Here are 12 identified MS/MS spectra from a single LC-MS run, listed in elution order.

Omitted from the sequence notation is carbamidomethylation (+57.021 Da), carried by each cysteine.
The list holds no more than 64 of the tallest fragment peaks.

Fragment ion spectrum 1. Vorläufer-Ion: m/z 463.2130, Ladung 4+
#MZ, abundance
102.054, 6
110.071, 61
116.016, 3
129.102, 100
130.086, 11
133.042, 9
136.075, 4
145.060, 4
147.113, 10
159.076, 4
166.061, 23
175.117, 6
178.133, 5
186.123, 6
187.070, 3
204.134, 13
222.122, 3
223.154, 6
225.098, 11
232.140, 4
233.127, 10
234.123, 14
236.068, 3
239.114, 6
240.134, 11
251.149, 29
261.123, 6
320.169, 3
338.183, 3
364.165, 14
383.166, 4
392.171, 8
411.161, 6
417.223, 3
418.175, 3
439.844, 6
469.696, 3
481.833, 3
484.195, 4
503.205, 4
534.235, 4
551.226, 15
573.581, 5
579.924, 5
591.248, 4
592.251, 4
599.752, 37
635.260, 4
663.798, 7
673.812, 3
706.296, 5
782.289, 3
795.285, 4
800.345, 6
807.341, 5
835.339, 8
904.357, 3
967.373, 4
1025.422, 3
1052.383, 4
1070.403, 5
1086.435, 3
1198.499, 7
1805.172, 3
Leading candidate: IHSGEKPYRCEECGK (prob. 99%)
Chemical formula: C76H120N24O26S2; Calculated mass: 1848.8247 Da; Precursor mass error: -1.0 ppm; Order not shown by the fragments: I1-H2, G4-E5, C10-E12
Fragment matches:
Imm-E: 102.05
Imm-H: 110.07
y1-H2O: 129.10
y1-NH3: 130.09
Imm-C(cam): 133.04
Imm-Y: 136.08
int. SG: 145.06
y1: 147.11
int. GE-CO: 159.08
y2-H2O: 186.12
int. GE: 187.07
y2: 204.13
a2: 223.15
int. HS: 225.10
int. PY-CO: 233.13
b2: 251.15
int. PY: 261.12
b3-H2O: 320.17
b3: 338.18
y3: 364.17
int. HSGE: 411.16
int. PYR: 417.22
y7^2: 469.70
y8^2: 551.23
y9^2: 599.75
y10^2: 663.80
int. PYRCE: 706.30
y6: 782.29
y13^2: 800.35
int. PYRCEE: 835.34
y9: 1198.50

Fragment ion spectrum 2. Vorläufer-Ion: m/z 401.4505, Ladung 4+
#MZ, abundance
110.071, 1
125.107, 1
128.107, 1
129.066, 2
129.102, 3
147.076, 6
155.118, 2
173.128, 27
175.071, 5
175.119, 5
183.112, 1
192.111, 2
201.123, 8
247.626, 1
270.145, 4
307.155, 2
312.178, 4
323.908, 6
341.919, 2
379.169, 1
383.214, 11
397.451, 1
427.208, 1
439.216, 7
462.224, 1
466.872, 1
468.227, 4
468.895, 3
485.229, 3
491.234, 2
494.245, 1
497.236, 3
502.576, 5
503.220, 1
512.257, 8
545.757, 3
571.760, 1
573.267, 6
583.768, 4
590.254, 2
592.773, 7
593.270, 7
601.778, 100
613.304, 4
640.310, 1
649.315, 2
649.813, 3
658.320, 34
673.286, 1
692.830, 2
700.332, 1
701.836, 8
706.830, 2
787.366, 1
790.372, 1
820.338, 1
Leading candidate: LSSLGSRDSSTEAHR (prob. 99%)
Chemical formula: C63H107N23O26; Calculated mass: 1601.7758 Da; Precursor mass error: -1.8 ppm; Order not shown by the fragments: S6-D8
Fragment matches:
Imm-H: 110.07
int. SS-CO: 147.08
a2: 173.13
int. SS: 175.07
y1: 175.12
b2-H2O: 183.11
y3^2: 192.11
b2: 201.12
y4-H2O^2: 247.63
b3-H2O: 270.15
y5^2: 307.16
y2: 312.18
y3: 383.21
y12^3: 439.22
y13^3: 468.23
y4-H2O: 494.25
y14^3: 497.24
y4: 512.26
y10^2: 573.27
y11-H2O^2: 592.77
y11-NH3^2: 593.27
y11^2: 601.78
y5: 613.30
y12-H2O^2: 649.32
y12-NH3^2: 649.81
y12^2: 658.32
y13-H2O^2: 692.83
y6: 700.33
y13^2: 701.84
y7: 787.37

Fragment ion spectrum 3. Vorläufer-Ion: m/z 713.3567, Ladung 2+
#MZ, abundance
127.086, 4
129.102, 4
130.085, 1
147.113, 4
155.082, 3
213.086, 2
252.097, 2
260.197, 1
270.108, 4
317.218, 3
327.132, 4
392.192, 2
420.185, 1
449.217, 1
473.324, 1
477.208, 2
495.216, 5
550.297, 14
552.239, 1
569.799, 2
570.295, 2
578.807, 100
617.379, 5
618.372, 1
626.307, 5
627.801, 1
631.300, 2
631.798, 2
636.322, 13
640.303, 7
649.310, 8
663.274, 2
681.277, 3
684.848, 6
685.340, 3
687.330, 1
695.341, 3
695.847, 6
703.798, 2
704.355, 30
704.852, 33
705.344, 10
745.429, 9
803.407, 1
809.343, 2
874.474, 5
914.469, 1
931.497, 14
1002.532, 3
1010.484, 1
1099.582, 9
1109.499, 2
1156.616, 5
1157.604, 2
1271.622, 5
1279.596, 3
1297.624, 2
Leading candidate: GPDGPAGEQGSRGLK (prob. 99%)
Chemical formula: C58H96N20O22; Calculated mass: 1424.7008 Da; Precursor mass error: -1.4 ppm; Order not shown by the fragments: G10-S11
Fragment matches:
a2: 127.09
y1-H2O: 129.10
y1-NH3: 130.09
y1: 147.11
b2: 155.08
int. PD: 213.09
b3-H2O: 252.10
y2: 260.20
b3: 270.11
y3: 317.22
b4: 327.13
y4: 473.32
b6-H2O: 477.21
b6: 495.22
y11^2: 550.30
b7: 552.24
y12-H2O^2: 569.80
y12-NH3^2: 570.30
y12^2: 578.81
y6: 617.38
y13-NH3^2: 627.80
b14-H2O^2: 631.30
b14-NH3^2: 631.80
y13^2: 636.32
b14^2: 640.30
b8-H2O: 663.27
b8: 681.28
y14^2: 684.85
prec-H2O^2: 704.36
prec-NH3^2: 704.85
y7: 745.43
b9: 809.34
y8: 874.47
y9-NH3: 914.47
y9: 931.50
y10: 1002.53
y11: 1099.58
b12: 1109.50
y12: 1156.62
y13: 1271.62
b14: 1279.60

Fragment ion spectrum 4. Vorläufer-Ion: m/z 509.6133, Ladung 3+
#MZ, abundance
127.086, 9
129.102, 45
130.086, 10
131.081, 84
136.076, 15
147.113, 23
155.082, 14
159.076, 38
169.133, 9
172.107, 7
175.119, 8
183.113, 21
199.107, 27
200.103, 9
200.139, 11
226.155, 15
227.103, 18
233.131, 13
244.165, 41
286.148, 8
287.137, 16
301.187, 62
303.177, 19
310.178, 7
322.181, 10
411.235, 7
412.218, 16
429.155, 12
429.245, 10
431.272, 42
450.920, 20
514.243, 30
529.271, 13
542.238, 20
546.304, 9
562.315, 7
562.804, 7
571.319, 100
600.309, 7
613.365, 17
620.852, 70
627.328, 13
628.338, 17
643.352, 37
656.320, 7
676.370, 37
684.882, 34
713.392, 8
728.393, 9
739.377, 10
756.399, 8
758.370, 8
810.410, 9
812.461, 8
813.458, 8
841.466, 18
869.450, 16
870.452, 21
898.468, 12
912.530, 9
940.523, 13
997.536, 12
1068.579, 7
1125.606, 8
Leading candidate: SAQVGSRLDALQGPK (prob. 99%)
Chemical formula: C64H111N21O22; Calculated mass: 1525.8213 Da; Precursor mass error: -2.1 ppm; Order not shown by the fragments: S1-A2, G5-L8, A10-L11
Fragment matches:
int. GP-CO: 127.09
y1-H2O: 129.10
y1-NH3: 130.09
a2: 131.08
y1: 147.11
int. GP: 155.08
b2: 159.08
int. AQ-CO: 172.11
int. AQ: 200.10
y2-H2O: 226.16
y2: 244.17
b3: 287.14
y3: 301.19
y4-H2O: 411.24
y4-NH3: 412.22
y4: 429.25
y11-H2O^2: 562.32
y11-NH3^2: 562.80
y11^2: 571.32
y6: 613.37
y12^2: 620.85
y13-NH3^2: 676.37
y13^2: 684.88
y7: 728.39

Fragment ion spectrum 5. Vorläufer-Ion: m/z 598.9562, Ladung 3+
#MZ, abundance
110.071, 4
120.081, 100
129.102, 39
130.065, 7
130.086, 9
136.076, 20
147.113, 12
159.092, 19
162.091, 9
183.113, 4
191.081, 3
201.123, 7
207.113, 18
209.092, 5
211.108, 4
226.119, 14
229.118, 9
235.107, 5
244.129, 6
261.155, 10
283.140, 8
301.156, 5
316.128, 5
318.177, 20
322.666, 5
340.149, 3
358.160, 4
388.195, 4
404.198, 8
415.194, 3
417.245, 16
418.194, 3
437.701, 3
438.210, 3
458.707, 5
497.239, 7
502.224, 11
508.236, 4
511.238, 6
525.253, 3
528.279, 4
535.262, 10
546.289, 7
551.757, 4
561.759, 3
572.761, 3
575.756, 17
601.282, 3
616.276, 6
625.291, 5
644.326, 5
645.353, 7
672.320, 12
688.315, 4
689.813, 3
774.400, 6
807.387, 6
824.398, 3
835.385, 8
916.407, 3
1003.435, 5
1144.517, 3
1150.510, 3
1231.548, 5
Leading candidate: FSSGRHYWEVEVGNK (prob. 99%)
Chemical formula: C81H115N23O24; Calculated mass: 1793.8485 Da; Precursor mass error: -1.0 ppm; Order not shown by the fragments: S3-R5
Fragment matches:
Imm-H: 110.07
Imm-F: 120.08
y1-H2O: 129.10
y1-NH3: 130.09
Imm-Y: 136.08
y1: 147.11
Imm-W: 159.09
int. EV-CO: 201.12
a2: 207.11
int. EV-H2O: 211.11
int. EV: 229.12
b2: 235.11
y2-NH3: 244.13
y2: 261.16
int. WE: 316.13
y3: 318.18
int. EVE-H2O: 340.15
int. EVE: 358.16
int. SSGR: 388.20
int. WEV: 415.19
y4: 417.25
b7^2: 418.19
b8^2: 511.24
y5-H2O: 528.28
b5: 535.26
y5: 546.29
b9^2: 575.76
b10^2: 625.29
a6: 644.33
y6: 645.35
b6: 672.32
b11^2: 689.81
y7: 774.40
a7: 807.39
y14^2: 824.40
b7: 835.39
b9: 1150.51

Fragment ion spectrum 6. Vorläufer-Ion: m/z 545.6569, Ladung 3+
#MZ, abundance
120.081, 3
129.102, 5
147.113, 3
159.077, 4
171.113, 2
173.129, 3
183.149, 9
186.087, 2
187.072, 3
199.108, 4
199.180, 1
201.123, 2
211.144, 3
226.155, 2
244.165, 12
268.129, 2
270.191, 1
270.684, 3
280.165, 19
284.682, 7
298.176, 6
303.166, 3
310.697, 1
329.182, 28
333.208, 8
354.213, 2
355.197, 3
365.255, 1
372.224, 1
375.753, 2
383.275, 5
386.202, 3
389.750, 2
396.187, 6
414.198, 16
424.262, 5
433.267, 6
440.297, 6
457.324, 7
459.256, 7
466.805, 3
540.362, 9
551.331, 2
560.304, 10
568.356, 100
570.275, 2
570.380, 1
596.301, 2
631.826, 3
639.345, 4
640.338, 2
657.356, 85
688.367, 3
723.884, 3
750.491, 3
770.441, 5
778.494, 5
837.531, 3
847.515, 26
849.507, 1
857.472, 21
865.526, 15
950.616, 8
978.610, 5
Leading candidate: RILGQPLSIPTSQPK (prob. 99%)
Chemical formula: C73H127N21O21; Calculated mass: 1633.9515 Da; Precursor mass error: -1.6 ppm; Order not shown by the fragments: R1-I2
Fragment matches:
y1-H2O: 129.10
y1: 147.11
int. LG: 171.11
int. LS-CO: 173.13
int. PL-CO: 183.15
int. GQ: 186.09
int. PT: 199.11
int. LS: 201.12
int. PL: 211.14
y2-H2O: 226.16
y2: 244.17
b2: 270.19
int. PLS-H2O: 280.17
b5^2: 284.68
int. PLS: 298.18
y6^2: 329.18
b6^2: 333.21
y3-H2O: 354.21
y3-NH3: 355.20
y3: 372.22
b3: 383.28
b7^2: 389.75
int. PTSQ: 414.20
b8-H2O^2: 424.26
b8^2: 433.27
b4: 440.30
y4: 459.26
a5: 540.36
b5-NH3: 551.33
y5: 560.30
b5: 568.36
y6-H2O: 639.35
y6: 657.36
y7: 770.44
b7: 778.49
a8: 837.53
b8-H2O: 847.52
y8: 857.47
b8: 865.53
a9: 950.62
b9: 978.61

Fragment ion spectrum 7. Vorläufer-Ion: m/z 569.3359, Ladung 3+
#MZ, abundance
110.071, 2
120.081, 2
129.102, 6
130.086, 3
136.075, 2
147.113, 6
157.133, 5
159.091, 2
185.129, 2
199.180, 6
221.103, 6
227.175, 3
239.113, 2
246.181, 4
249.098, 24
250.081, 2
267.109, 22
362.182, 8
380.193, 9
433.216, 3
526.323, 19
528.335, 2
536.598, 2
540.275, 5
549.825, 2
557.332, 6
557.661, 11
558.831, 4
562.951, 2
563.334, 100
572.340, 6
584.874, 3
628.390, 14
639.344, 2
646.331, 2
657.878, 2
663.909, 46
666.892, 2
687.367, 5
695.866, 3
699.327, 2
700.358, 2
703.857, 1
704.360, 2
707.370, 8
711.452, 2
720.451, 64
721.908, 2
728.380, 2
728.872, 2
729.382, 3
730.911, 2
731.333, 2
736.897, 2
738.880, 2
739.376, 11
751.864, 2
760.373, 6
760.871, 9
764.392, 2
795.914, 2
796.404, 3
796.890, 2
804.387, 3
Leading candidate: EHLASLIRLTPTQVK (prob. 99%)
Chemical formula: C76H132N22O22; Calculated mass: 1704.9887 Da; Precursor mass error: -1.6 ppm; Order not shown by the fragments: I7-T10, P11-Q13
Fragment matches:
Imm-H: 110.07
y1-H2O: 129.10
y1-NH3: 130.09
y1: 147.11
int. LA-CO: 157.13
int. LA: 185.13
int. LI-CO: 199.18
int. LI: 227.18
a2: 239.11
y2: 246.18
b2-H2O: 249.10
b2: 267.11
b3-H2O: 362.18
b3: 380.19
b4-H2O: 433.22
y14^3: 526.32
y9^2: 528.34
b10-H2O^2: 558.83
prec-H2O^3: 563.33
y5: 572.34
y10^2: 584.87
y11^2: 628.39
b12-H2O^2: 657.88
y12^2: 663.91
y13-H2O^2: 711.45
y13^2: 720.45
b13-H2O^2: 721.91
b13^2: 730.91

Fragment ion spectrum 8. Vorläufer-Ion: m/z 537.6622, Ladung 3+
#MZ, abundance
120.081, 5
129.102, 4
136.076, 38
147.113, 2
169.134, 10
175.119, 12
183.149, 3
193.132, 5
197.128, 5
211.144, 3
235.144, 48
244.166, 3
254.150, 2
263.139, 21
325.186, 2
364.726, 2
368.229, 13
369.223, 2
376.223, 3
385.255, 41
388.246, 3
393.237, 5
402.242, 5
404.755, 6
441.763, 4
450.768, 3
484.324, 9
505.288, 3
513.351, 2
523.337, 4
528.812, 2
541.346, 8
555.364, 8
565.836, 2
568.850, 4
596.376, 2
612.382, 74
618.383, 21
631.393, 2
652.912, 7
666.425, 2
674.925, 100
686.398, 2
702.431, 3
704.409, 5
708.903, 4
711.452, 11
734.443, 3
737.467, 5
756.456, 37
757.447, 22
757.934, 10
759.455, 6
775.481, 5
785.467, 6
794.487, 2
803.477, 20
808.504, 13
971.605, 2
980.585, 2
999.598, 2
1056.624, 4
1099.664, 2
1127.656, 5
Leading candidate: VYLVRATPVGAVPIR (prob. 99%)
Chemical formula: C75H127N21O18; Calculated mass: 1609.9668 Da; Precursor mass error: -1.3 ppm; Order not shown by the fragments: P13-I14
Fragment matches:
Imm-Y: 136.08
int. PV-CO: 169.13
y1: 175.12
int. PI-CO: 183.15
y3^2: 193.13
int. PV: 197.13
int. PI: 211.14
a2: 235.14
int. PVG: 254.15
b2: 263.14
int. PVGA: 325.19
y3-NH3: 368.23
b3: 376.22
y3: 385.26
b7-H2O^2: 393.24
b7^2: 402.24
y8^2: 404.76
b8-H2O^2: 441.76
b8^2: 450.77
y4: 484.32
b10^2: 528.81
y5: 555.36
y11^2: 568.85
y6: 612.38
y12^2: 618.38
b5: 631.39
y13^2: 674.93
b6: 702.43
y7: 711.45
y14^2: 756.46
a7: 775.48
b7-H2O: 785.47
b7: 803.48
y8: 808.50
a9: 971.61
y10: 980.59
b9: 999.60
b10: 1056.62
a11: 1099.66
b11: 1127.66

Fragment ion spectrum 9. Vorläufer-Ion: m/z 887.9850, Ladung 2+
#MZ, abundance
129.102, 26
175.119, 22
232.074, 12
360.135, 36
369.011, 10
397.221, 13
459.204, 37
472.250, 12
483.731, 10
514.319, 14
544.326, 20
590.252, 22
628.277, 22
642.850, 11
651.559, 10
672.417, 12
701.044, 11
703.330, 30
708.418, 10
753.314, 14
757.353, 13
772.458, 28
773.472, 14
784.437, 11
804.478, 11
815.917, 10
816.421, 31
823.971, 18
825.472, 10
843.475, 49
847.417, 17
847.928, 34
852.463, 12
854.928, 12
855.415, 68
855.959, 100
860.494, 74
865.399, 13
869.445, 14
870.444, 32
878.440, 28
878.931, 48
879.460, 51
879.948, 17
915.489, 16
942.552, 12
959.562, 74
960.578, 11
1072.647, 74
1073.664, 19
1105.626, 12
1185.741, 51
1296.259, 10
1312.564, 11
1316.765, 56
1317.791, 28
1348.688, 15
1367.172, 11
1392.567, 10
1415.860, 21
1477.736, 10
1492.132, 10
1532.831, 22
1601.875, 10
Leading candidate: ACQVMLLVSTKQLQR (prob. 99%)
Chemical formula: C75H135N23O22S2; Calculated mass: 1773.9593 Da; Precursor mass error: -2.2 ppm; Order not shown by the fragments: Q12-Q14
Fragment matches:
y1: 175.12
b2: 232.07
b3: 360.14
b4: 459.20
y4: 544.33
b5: 590.25
y5: 672.42
b6: 703.33
y12^2: 708.42
y13^2: 772.46
y6: 773.47
b7: 816.42
y7-NH3: 843.48
y14^2: 852.46
y7: 860.49
prec-NH3^2: 879.46
b8: 915.49
y8-NH3: 942.55
y8: 959.56
y9: 1072.65
y10: 1185.74
y11: 1316.77
y12: 1415.86

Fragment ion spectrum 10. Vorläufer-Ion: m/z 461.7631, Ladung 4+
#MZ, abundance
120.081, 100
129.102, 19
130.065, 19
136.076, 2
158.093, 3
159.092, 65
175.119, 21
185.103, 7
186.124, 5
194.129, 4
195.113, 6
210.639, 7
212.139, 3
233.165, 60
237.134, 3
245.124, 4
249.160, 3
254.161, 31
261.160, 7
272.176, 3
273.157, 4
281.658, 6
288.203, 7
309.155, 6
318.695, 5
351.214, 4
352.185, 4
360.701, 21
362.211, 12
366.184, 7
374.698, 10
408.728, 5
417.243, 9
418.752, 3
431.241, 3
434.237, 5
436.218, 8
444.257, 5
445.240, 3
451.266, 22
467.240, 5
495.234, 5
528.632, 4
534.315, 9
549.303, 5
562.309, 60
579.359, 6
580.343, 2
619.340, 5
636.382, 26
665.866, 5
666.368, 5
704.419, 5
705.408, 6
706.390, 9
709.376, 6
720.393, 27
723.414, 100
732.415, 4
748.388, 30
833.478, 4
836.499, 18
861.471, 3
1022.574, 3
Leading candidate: LFPRPPNWLSGKYLR (prob. 99%)
Chemical formula: C89H134N24O19; Calculated mass: 1843.0257 Da; Precursor mass error: -1.3 ppm; Order not shown by the fragments: L1-F2, P3-R4, P5-N7
Fragment matches:
Imm-F: 120.08
Imm-Y: 136.08
y1-NH3: 158.09
Imm-W: 159.09
y1: 175.12
int. GK: 186.12
int. PP: 195.11
a2: 233.17
int. PR: 254.16
b2: 261.16
int. SGK: 273.16
y2: 288.20
int. PPN: 309.16
y5^2: 318.70
int. PRP: 351.21
y6^2: 362.21
y7^2: 418.75
y3-NH3: 434.24
int. SGKY: 436.22
y3: 451.27
int. PPNW: 495.23
y13^3: 528.63
int. PRPPN: 562.31
y4: 579.36
y5: 636.38
y11^2: 665.87
y11^2 isotope: 666.37
y6-H2O: 705.41
y6-NH3: 706.39
y6: 723.41
int. PRPPNW: 748.39
y7: 836.50
y8: 1022.57

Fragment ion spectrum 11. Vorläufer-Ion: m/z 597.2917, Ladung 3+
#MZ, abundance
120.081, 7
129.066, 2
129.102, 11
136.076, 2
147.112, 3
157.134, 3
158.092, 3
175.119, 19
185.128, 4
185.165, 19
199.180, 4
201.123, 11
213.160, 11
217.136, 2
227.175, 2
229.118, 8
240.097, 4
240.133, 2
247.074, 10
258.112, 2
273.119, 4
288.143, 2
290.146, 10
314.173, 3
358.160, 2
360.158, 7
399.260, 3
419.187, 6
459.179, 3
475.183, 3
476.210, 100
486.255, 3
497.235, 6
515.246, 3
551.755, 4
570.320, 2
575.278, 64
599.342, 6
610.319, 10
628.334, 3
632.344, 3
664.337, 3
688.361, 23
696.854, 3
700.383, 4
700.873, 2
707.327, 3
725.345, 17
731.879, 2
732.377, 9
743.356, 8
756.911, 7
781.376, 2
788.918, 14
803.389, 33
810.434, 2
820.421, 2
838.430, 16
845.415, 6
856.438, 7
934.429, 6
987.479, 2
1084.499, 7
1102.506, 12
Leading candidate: EQKELDLMDLVGEDR (prob. 99%)
Chemical formula: C74H124N20O29S; Calculated mass: 1788.8564 Da; Precursor mass error: -1.7 ppm; Order not shown by the fragments: E1-E4
Fragment matches:
y1-NH3: 158.09
y1: 175.12
int. LV-CO: 185.17
int. LD-CO: 201.12
int. LV: 213.16
int. LD: 229.12
b2-H2O: 240.10
int. MD: 247.07
y2-NH3: 273.12
y5^2: 288.14
y2: 290.15
int. ELD: 358.16
int. DLM: 360.16
y3: 419.19
y4-NH3: 459.18
int. DLMD: 475.18
y4: 476.21
int. KELD: 486.26
b4-H2O: 497.24
b4: 515.25
b9^2: 551.76
y5: 575.28
b5-H2O: 610.32
b5: 628.33
y6: 688.36
b6-H2O: 725.35
b6: 743.36
y7: 803.39
b7-H2O: 838.43
b7: 856.44
y8: 934.43
b8: 987.48
b9-H2O: 1084.50
b9: 1102.51

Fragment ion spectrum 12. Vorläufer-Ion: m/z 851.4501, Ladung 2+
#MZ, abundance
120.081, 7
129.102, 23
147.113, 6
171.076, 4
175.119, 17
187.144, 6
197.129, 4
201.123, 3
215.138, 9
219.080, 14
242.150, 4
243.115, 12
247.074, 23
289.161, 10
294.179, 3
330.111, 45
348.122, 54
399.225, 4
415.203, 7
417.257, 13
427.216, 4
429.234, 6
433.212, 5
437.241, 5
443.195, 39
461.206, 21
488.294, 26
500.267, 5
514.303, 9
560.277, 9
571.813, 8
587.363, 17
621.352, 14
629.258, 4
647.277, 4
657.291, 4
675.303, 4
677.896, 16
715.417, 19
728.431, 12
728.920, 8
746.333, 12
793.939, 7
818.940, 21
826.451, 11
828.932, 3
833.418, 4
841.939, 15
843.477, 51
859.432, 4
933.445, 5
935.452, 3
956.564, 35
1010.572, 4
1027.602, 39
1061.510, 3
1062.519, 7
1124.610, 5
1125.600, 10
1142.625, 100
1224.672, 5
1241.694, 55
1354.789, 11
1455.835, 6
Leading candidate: DMTLVDAIQQVAKNR (prob. 99%)
Chemical formula: C71H124N22O24S; Calculated mass: 1700.8880 Da; Precursor mass error: -1.4 ppm; Order not shown by the fragments: none
Fragment matches:
y1: 175.12
int. TL-CO: 187.14
int. TL-H2O: 197.13
int. TL: 215.14
a2: 219.08
int. IQ: 242.15
b2: 247.07
y2: 289.16
b3-H2O: 330.11
b3: 348.12
int. LVDA: 399.23
y3: 417.26
int. TLVD: 429.23
a4: 433.21
b4-H2O: 443.20
b4: 461.21
y4: 488.29
y9^2: 514.30
b5: 560.28
y10^2: 571.81
y5: 587.36
y11^2: 621.35
b6-H2O: 657.29
b6: 675.30
y12^2: 677.90
y6: 715.42
b7: 746.33
y14^2: 793.94
y7-NH3: 826.45
y7: 843.48
b8: 859.43
y8: 956.56
y9-NH3: 1010.57
y9: 1027.60
y10-H2O: 1124.61
y10-NH3: 1125.60
y10: 1142.63
y11-NH3: 1224.67
y11: 1241.69
y12: 1354.79
y13: 1455.84

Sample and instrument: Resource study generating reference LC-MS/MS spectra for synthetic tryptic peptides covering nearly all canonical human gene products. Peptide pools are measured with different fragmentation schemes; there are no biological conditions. Experimental condition: run type: standard. The experiment used HCD for fragmentation. Material: synthetic peptides.